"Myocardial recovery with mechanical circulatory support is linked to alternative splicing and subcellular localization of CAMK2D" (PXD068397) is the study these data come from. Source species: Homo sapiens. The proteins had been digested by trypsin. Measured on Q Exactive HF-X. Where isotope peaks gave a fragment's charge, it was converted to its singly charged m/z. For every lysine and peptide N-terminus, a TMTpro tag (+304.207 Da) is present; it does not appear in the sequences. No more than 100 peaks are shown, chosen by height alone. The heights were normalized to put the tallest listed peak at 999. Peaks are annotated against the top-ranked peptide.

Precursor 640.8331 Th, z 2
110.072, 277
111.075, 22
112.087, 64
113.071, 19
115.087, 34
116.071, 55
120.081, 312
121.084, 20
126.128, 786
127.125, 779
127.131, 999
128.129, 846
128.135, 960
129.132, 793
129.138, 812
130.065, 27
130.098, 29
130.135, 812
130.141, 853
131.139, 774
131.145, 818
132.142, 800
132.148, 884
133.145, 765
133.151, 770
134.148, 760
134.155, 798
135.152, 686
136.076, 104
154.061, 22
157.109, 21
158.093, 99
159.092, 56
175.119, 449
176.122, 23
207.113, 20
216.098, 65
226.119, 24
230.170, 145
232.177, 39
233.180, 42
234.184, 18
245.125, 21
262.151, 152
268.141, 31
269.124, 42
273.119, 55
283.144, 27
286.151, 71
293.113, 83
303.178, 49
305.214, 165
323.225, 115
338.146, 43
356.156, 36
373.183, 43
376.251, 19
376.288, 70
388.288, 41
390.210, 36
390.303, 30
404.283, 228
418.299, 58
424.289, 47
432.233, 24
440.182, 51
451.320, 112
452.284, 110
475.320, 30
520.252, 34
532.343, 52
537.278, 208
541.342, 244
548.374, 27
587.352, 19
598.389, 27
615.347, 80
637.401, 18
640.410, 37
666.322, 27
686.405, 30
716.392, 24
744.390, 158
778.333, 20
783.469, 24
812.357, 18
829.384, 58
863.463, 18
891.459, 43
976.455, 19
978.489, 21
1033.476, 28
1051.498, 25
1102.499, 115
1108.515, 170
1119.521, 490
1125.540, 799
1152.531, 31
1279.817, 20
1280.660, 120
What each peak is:
112.087,imm(R-NH3)
120.081,imm(F)
121.084,imm(F) 13C
126.128,reporter
127.125,reporter
127.131,reporter
128.129,reporter
128.135,reporter
129.132,reporter
129.138,reporter
130.135,reporter
130.141,reporter
131.139,reporter
131.145,reporter
132.142,reporter
132.148,reporter
133.145,reporter
133.151,reporter
134.148,reporter
134.155,reporter
135.152,reporter
136.076,imm(Y)
157.109,y1-H2O
158.093,y1-NH3
175.119,y1
176.122,y1 13C
286.151,y2-NH3
303.178,y2
305.214,intact tag
373.183,y3-NH3
390.210,y3
424.289,a1
440.182,int. YEF
452.284,b1
520.252,y4-NH3
537.278,y4
587.352,a2
615.347,b2
666.322,y5
716.392,a3
744.390,b3
812.357,y6-NH3
829.384,y6
863.463,a4
891.459,b4
978.489,b5
1280.660,p
Rank 1: FYEFSQR (0.99)
Mods: only the fixed ones
Elemental formula: C54[13C]7H86N12[15N]2O16
Theoretical neutral mass: 1279.6522 Da
Share of listed intensity explained: 80%
Cleavages seen: 6 of 6
Residues the ladder does not order: none